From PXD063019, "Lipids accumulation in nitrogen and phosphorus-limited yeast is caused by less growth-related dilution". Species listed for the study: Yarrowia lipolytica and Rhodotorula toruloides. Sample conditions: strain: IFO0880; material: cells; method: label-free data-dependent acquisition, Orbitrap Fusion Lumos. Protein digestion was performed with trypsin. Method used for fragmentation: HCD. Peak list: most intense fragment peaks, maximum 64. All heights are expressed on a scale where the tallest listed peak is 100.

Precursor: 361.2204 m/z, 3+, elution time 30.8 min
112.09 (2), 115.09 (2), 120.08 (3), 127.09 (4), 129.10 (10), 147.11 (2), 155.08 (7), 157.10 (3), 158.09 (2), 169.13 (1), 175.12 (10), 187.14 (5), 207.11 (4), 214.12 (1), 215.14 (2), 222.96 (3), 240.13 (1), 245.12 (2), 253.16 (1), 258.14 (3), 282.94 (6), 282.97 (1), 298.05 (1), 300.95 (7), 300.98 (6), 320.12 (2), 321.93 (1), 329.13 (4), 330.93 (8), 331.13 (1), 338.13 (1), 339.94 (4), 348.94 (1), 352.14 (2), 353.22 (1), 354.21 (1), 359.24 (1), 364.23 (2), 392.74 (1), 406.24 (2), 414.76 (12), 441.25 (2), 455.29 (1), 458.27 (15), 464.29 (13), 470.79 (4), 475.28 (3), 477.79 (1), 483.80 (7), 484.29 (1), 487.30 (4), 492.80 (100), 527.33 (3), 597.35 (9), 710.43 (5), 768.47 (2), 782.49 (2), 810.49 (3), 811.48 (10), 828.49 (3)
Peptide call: PGVTIRPVSR (0.99)
Mods: none
Elemental formula: C47H84N16O13
Calculated mass: 1080.6404 Da
Bonds covered: 6 of 9
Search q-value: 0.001
Annotation: 112.09 (R-NH3 immonium), 127.09 (a2), 129.10 (GV-CO internal), 155.08 (b2), 157.10 (GV internal), 158.09 (y1-NH3), 175.12 (y1), 187.14 (TI-CO internal), 215.14 (TI internal), 240.13 (GVT-H2O internal), 245.12 (y2-NH3), 258.14 (GVT internal), 364.23 (y6++), 406.24 (y7-NH3++), 414.76 (y7++), 441.25 (y4-NH3), 455.29 (y8-H2O++), 458.27 (y4), 464.29 (y8++), 483.80 (y9-H2O++), 484.29 (y9-NH3++), 492.80 (y9++), 597.35 (y5-NH3), 710.43 (y6-NH3), 810.49 (y7-H2O), 811.48 (y7-NH3), 828.49 (y7)